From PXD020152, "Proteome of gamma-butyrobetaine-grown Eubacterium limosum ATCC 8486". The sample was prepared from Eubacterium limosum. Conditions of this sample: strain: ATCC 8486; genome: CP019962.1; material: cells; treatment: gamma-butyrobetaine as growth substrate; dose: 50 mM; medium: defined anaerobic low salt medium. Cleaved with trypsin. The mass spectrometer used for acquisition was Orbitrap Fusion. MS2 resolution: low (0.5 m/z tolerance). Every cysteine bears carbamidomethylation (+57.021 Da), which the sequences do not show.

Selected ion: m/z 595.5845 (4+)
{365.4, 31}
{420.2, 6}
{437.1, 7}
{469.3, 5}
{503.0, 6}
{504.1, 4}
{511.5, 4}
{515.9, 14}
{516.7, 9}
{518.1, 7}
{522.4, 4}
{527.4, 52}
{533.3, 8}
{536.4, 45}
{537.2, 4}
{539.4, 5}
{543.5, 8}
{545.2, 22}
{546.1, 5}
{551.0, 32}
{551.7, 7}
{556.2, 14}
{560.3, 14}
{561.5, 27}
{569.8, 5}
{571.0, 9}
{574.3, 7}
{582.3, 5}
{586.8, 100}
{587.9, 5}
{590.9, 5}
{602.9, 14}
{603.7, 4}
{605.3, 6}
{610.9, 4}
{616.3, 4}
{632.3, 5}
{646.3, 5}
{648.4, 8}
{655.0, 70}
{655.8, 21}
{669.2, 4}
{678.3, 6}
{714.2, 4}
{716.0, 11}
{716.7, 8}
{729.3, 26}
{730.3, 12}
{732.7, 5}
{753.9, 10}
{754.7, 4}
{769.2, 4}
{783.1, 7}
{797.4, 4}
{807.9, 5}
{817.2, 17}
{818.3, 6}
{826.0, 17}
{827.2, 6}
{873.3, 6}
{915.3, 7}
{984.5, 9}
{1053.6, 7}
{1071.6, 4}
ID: SKNPELKVIAVEPTGSPVLSEGK
Probability: 50%
Alternatives: SKNPEIKVIAVEPTGSPVLSEGK, probability 50%
Leucine and isoleucine cannot be told apart here.
Fragment annotation (first sequence): y7++ at 365.4, y4 at 420.2, y11-H2O++ at 527.4, y5 at 533.3, y11++ at 536.4, b16+++ at 551.0, b5 at 556.2, y17+++ at 571.0, y6 at 632.3, b12++ at 655.0, b6 at 669.2, y7 at 729.3, y7 M+1 at 730.3, b14++ at 753.9, b7 at 797.4, b16-H2O++ at 817.2, b16++ at 826.0, y9 at 873.3, y11 at 1071.6